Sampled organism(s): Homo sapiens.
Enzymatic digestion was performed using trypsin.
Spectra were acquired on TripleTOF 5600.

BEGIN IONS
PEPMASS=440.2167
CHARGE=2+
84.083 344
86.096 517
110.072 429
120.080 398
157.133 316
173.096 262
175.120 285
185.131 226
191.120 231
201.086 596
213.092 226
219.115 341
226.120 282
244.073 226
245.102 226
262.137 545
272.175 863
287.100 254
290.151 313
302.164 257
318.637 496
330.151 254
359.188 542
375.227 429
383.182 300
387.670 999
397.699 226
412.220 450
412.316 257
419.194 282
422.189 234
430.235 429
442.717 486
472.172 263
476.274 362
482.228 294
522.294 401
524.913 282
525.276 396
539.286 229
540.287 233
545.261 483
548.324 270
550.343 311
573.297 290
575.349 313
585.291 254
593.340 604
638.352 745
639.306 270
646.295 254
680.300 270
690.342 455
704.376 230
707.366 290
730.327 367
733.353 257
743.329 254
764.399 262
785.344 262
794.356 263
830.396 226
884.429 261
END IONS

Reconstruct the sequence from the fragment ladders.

Given a precursor m/z of 440.2167 and a charge of 2+, the neutral mass equals 878.419 Da.

y-ion ladder, read starting at the C-terminus, from H2O plus a proton (19.018):
y2 262.137: +243.119 = a gap that may be D + K, or G + W, or R + S (this step gives no order)
y3 375.227: +113.090 = L/I
y4 522.294: +147.067 = F
y5 593.340: +71.046 = A
y6 707.366: +114.026 = N
y7 764.399: +57.033 = G
Mass difference, last y ion to MH+: 115.03 = D

Reading, N- to C-terminus: DGNAFL<243.119> (unresolved stretches are given as masses). Any L could be I.

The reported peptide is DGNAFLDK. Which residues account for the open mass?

- DK: calculated 243.122, observed 243.119
Its calculated mass is 878.413 Da, and the precursor gives 878.419.

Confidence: near certain
Peak labels:
immonium L/I: 86.096
immonium F: 120.080
y2: 262.137
b3: 287.100
y3: 375.227
y4: 522.294
y5: 593.340
y6-NH3: 690.342
y6: 707.366
y7: 764.399